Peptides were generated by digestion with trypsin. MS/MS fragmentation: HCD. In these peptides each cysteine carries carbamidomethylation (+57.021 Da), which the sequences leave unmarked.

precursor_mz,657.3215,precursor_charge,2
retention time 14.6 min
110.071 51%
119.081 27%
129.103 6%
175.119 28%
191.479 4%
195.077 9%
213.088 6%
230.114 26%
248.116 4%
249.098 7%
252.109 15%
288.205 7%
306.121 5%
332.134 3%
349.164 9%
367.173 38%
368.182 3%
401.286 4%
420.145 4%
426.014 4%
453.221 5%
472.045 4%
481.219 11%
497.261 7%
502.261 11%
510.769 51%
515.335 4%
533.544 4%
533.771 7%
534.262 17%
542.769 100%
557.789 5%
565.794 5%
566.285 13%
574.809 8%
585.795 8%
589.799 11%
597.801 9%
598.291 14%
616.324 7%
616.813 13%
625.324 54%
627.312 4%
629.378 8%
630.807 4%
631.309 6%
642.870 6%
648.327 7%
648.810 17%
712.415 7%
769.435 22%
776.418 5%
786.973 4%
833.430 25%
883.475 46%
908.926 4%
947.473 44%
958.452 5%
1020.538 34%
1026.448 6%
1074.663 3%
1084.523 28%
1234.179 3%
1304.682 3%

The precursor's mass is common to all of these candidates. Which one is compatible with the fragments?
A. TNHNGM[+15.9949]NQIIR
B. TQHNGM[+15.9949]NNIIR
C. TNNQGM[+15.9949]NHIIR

B, which is TQHNGM[+15.9949]NNIIR. Tally of matched b and y ions: 4 for A, 14 for B and 4 for C.

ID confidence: 99%
Matched peaks: 175.12 -> y1 +R, 288.21 -> y2 +I, 401.29 -> y3 +I, 515.34 -> y4 +N, 629.38 -> y5 +N, 776.42 -> y6 +M[+15.9949], 833.43 -> y7 +G, 947.47 -> y8 +N, 1084.52 -> y9 +H, 542.77 -> y9²⁺, 230.11 -> b2 +TQ, 367.17 -> b3 +H, 481.22 -> b4 +N, 1026.45 -> b9, 712.42 -> y6-CH4SO, 769.44 -> y7-CH4SO, 883.48 -> y8-CH4SO, 1020.54 -> y9-CH4SO, 510.77 -> y9-CH4SO²⁺, 534.26 -> y9-NH3²⁺, 598.29 -> y10-NH3²⁺, 213.09 -> b2-NH3, 349.16 -> b3-H2O, 453.22 -> a4, 625.32 -> p-CH4SO²⁺, 648.33 -> p-H2O²⁺, 648.81 -> p-NH3²⁺, 252.11 -> int. HN, 110.07 -> Imm-H